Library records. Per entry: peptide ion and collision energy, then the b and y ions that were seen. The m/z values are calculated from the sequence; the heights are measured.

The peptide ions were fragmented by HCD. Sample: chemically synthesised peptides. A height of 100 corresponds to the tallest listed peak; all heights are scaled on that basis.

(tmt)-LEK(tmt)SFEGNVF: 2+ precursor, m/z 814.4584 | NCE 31
mz 166.086 intens 1 (y1)
mz 265.155 intens 2 (y2)
mz 343.254 intens 6 (b1)
mz 472.297 intens 5 (b2)
mz 532.331 intens 7 (b5 2+)
mz 596.853 intens 27 (b6 2+)
mz 625.363 intens 13 (b7 2+)
mz 682.385 intens 100 (b8 2+)
mz 731.919 intens 38 (b9 2+)
mz 829.555 intens 1 (b3)
mz 1063.655 intens 1 (b5)
mz 1156.620 intens 2 (y8)
mz 1192.698 intens 2 (b6)
mz 1249.719 intens 1 (b7)
mz 1285.663 intens 2 (y9)
mz 1363.762 intens 2 (b8)

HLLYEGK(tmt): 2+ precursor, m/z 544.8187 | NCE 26
mz 251.150 intens 100 (b2)
mz 363.205 intens 3 (y4 2+)
mz 364.234 intens 23 (b3)
mz 376.276 intens 4 (y1)
mz 433.297 intens 25 (y2)
mz 476.289 intens 2 (y6 2+)
mz 527.298 intens 12 (b4)
mz 562.340 intens 26 (y3)
mz 656.340 intens 8 (b5)
mz 725.403 intens 50 (y4)
mz 838.487 intens 99 (y5)
mz 951.571 intens 12 (y6)

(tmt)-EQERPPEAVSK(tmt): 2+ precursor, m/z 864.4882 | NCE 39
mz 359.213 intens 26 (b1)
mz 376.276 intens 23 (y1)
mz 463.308 intens 45 (y2)
mz 478.784 intens 9 (y7 2+)
mz 487.271 intens 18 (b2)
mz 548.285 intens 6 (b7 2+)
mz 556.835 intens 31 (y8 2+)
mz 562.376 intens 17 (y3)
mz 616.314 intens 27 (b3)
mz 621.356 intens 9 (y9 2+)
mz 685.385 intens 35 (y10 2+)
mz 772.415 intens 56 (b4)
mz 859.509 intens 22 (y6)
mz 956.561 intens 100 (y7)
mz 1095.563 intens 18 (b7)
mz 1112.662 intens 7 (y8)
mz 1166.600 intens 11 (b8)
mz 1352.701 intens 9 (b10)

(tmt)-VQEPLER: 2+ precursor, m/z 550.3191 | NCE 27
mz 175.119 intens 100 (y1)
mz 304.162 intens 14 (y2)
mz 329.239 intens 24 (b1)
mz 417.246 intens 3 (y3)
mz 457.297 intens 9 (b2)
mz 514.298 intens 55 (y4)
mz 586.340 intens 74 (b3)
mz 643.341 intens 3 (y5)
mz 683.393 intens 2 (b4)
mz 771.400 intens 14 (y6)
mz 796.477 intens 22 (b5)
mz 925.519 intens 42 (b6)

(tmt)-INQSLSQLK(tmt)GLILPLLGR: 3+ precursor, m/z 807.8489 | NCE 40
mz 175.119 intens 56 (y1)
mz 232.140 intens 24 (y2)
mz 343.254 intens 60 (b1)
mz 345.224 intens 16 (y3)
mz 457.297 intens 37 (b2)
mz 458.309 intens 11 (y4)
mz 555.361 intens 100 (y5)
mz 585.356 intens 41 (b3)
mz 654.950 intens 23 (y10 2+)
mz 668.445 intens 51 (y6)
mz 672.388 intens 49 (b4)
mz 711.492 intens 20 (y11 2+)
mz 735.956 intens 40 (b9 2+)
mz 764.467 intens 68 (b10 2+)
mz 775.521 intens 10 (y12 2+)
mz 781.529 intens 35 (y7)
mz 785.472 intens 38 (b5)
mz 819.037 intens 25 (y13 2+)
mz 821.009 intens 98 (b11 2+)
mz 872.504 intens 28 (b6)
mz 875.579 intens 12 (y14 2+)
mz 877.551 intens 85 (b12 2+)
mz 894.614 intens 17 (y8)
mz 919.095 intens 20 (y15 2+)
mz 934.093 intens 56 (b13 2+)
mz 951.635 intens 93 (y9)
mz 983.125 intens 14 (y16 2+)
mz 1000.562 intens 36 (b7)
mz 1039.161 intens 10 (b15 2+)
mz 1040.146 intens 44 (y17 2+)
mz 1113.646 intens 25 (b8)
mz 1124.214 intens 26 (b17 2+)
mz 1308.893 intens 29 (y10)
mz 1421.977 intens 13 (y11)
mz 1550.036 intens 5 (y12)
mz 1637.068 intens 11 (y13)
mz 1750.152 intens 3 (y14)
mz 1837.184 intens 3 (y15)

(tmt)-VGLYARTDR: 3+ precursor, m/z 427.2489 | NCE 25
mz 175.119 intens 55 (y1)
mz 274.151 intens 1 (y4 2+)
mz 290.146 intens 2 (y2)
mz 309.670 intens 3 (y5 2+)
mz 329.239 intens 3 (b1)
mz 386.260 intens 14 (b2)
mz 391.194 intens 12 (y3)
mz 445.276 intens 8 (b6 2+)
mz 476.254 intens 11 (y8 2+)
mz 495.800 intens 1 (b7 2+)
mz 499.344 intens 43 (b3)
mz 553.314 intens 100 (b8 2+)
mz 662.407 intens 15 (b4)
mz 733.445 intens 3 (b5)
mz 951.501 intens 1 (y8)

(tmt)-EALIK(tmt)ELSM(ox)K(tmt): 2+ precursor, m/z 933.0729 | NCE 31
mz 359.213 intens 57 (b1)
mz 376.276 intens 73 (y1)
mz 430.250 intens 49 (b2)
mz 523.311 intens 22 (y2)
mz 543.334 intens 100 (b3)
mz 571.863 intens 19 (b6 2+)
mz 605.367 intens 42 (y6 2+)
mz 610.343 intens 43 (y3)
mz 628.405 intens 34 (b7 2+)
mz 656.418 intens 86 (b4)
mz 718.452 intens 35 (y8 2+)
mz 723.427 intens 53 (y4)
mz 753.970 intens 97 (y9 2+)
mz 852.470 intens 48 (y5)
mz 1013.676 intens 67 (b5)
mz 1142.719 intens 82 (b6)
mz 1209.728 intens 67 (y6)
mz 1255.803 intens 70 (b7)
mz 1322.812 intens 41 (y7)
mz 1342.835 intens 37 (b8)
mz 1435.896 intens 19 (y8)
mz 1489.870 intens 21 (b9)
mz 1506.933 intens 24 (y9)

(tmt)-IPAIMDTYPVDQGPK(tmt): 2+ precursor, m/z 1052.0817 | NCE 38
mz 343.254 intens 100 (b1)
mz 376.276 intens 11 (y1)
mz 440.307 intens 5 (b2)
mz 473.328 intens 36 (y2)
mz 485.282 intens 1 (y7 2+)
mz 511.344 intens 16 (b3)
mz 530.350 intens 34 (y3)
mz 624.428 intens 9 (b4)
mz 658.409 intens 30 (y4)
mz 755.469 intens 3 (b5)
mz 773.435 intens 12 (y5)
mz 870.496 intens 8 (b6)
mz 872.504 intens 3 (y6)
mz 969.557 intens 27 (y7)
mz 971.543 intens 6 (b7)
mz 1132.620 intens 4 (y8)
mz 1134.607 intens 3 (b8)
mz 1233.668 intens 3 (y9)
mz 1348.695 intens 2 (y10)
mz 1445.755 intens 1 (b11)
mz 1479.735 intens 1 (y11)

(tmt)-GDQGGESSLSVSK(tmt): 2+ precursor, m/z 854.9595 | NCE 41
mz 287.192 intens 14 (b1)
mz 376.276 intens 32 (y1)
mz 402.219 intens 100 (b2)
mz 463.308 intens 51 (y2)
mz 530.277 intens 23 (b3)
mz 562.376 intens 15 (y3)
mz 587.299 intens 16 (b4)
mz 644.320 intens 17 (b5)
mz 649.408 intens 28 (y4)
mz 762.492 intens 10 (y5)
mz 773.363 intens 31 (b6)
mz 849.524 intens 9 (y6)
mz 860.395 intens 18 (b7)
mz 936.556 intens 9 (y7)
mz 947.427 intens 25 (b8)
mz 1060.511 intens 15 (b9)
mz 1065.599 intens 2 (y8)
mz 1122.620 intens 3 (y9)
mz 1147.543 intens 18 (b10)
mz 1179.642 intens 5 (y10)
mz 1246.611 intens 4 (b11)
mz 1307.700 intens 3 (y11)
mz 1333.643 intens 2 (b12)

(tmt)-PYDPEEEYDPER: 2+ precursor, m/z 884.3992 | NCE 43
mz 175.119 intens 54 (y1)
mz 304.162 intens 3 (y2)
mz 327.223 intens 1 (b1)
mz 401.214 intens 100 (y3)
mz 490.286 intens 8 (b2)
mz 605.313 intens 38 (b3)
mz 679.305 intens 2 (y5)
mz 702.366 intens 1 (b4)
mz 808.347 intens 1 (y6)
mz 831.409 intens 3 (b5)
mz 937.390 intens 1 (y7)
mz 960.451 intens 2 (b6)
mz 1089.494 intens 1 (b7)
mz 1163.485 intens 6 (y9)

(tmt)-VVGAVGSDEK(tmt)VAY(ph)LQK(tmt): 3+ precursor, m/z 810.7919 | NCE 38
mz 329.239 intens 62 (b1)
mz 376.276 intens 100 (y1)
mz 428.307 intens 30 (b2)
mz 485.328 intens 18 (b3)
mz 504.334 intens 18 (y2)
mz 556.366 intens 23 (b4)
mz 617.418 intens 13 (y3)
mz 655.434 intens 18 (b5)
mz 694.409 intens 9 (y7 2+)
mz 700.911 intens 25 (b10 2+)
mz 712.456 intens 4 (b6)
mz 750.445 intens 23 (b11 2+)
mz 758.931 intens 14 (y8 2+)
mz 785.964 intens 15 (b12 2+)
mz 860.448 intens 9 (y4)
mz 888.471 intens 7 (y11 2+)
mz 907.479 intens 7 (b13 2+)
mz 914.514 intens 22 (b8)
mz 931.485 intens 18 (y5)
mz 973.524 intens 6 (y13 2+)
mz 1002.034 intens 13 (y14 2+)
mz 1028.050 intens 5 (b15 2+)
mz 1030.554 intens 9 (y6)
mz 1043.557 intens 7 (b9)
mz 1051.569 intens 11 (y15 2+)

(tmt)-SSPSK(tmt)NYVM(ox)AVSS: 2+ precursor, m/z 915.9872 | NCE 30
mz 193.082 intens 2 (y2)
mz 317.202 intens 7 (b1)
mz 404.234 intens 10 (b2)
mz 510.223 intens 2 (y5)
mz 530.314 intens 5 (b6 2+)
mz 588.319 intens 1 (b4)
mz 611.845 intens 18 (b7 2+)
mz 661.379 intens 41 (b8 2+)
mz 734.897 intens 39 (b9 2+)
mz 770.416 intens 67 (b10 2+)
mz 819.950 intens 100 (b11 2+)
mz 863.466 intens 39 (b12 2+)
mz 945.577 intens 2 (b5)
mz 1059.620 intens 3 (b6)
mz 1222.683 intens 5 (b7)
mz 1321.752 intens 8 (b8)
mz 1427.740 intens 4 (y11)
mz 1468.787 intens 1 (b9)
mz 1514.772 intens 2 (y12)

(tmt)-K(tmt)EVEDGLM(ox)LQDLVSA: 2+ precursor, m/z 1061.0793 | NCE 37
mz 177.087 intens 5 (y2)
mz 276.155 intens 1 (y3)
mz 587.428 intens 12 (b1)
mz 615.361 intens 100 (b7 2+)
mz 688.878 intens 81 (b8 2+)
mz 716.471 intens 15 (b2)
mz 745.409 intens 19 (y7)
mz 809.450 intens 11 (b10 2+)
mz 815.539 intens 8 (b3)
mz 866.963 intens 49 (b11 2+)
mz 923.505 intens 1 (b12 2+)
mz 944.582 intens 9 (b4)
mz 1059.609 intens 27 (b5)
mz 1116.630 intens 16 (b6)
mz 1229.714 intens 20 (b7)
mz 1376.750 intens 4 (b8)
mz 1489.834 intens 1 (b9)

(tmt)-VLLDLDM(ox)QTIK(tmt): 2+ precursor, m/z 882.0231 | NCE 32
mz 329.239 intens 76 (b1)
mz 376.276 intens 77 (y1)
mz 442.323 intens 64 (b2)
mz 489.360 intens 27 (y2)
mz 555.407 intens 43 (b3)
mz 590.407 intens 24 (y3)
mz 670.434 intens 100 (b4)
mz 717.907 intens 2 (y10 2+)
mz 718.466 intens 14 (y4)
mz 783.518 intens 24 (b5)
mz 865.501 intens 30 (y5)
mz 898.545 intens 76 (b6)
mz 980.528 intens 11 (y6)
mz 1045.580 intens 5 (b7)
mz 1093.612 intens 25 (y7)
mz 1173.639 intens 7 (b8)
mz 1208.639 intens 18 (y8)
mz 1274.686 intens 7 (b9)
mz 1321.724 intens 13 (y9)
mz 1387.770 intens 8 (b10)
mz 1434.807 intens 16 (y10)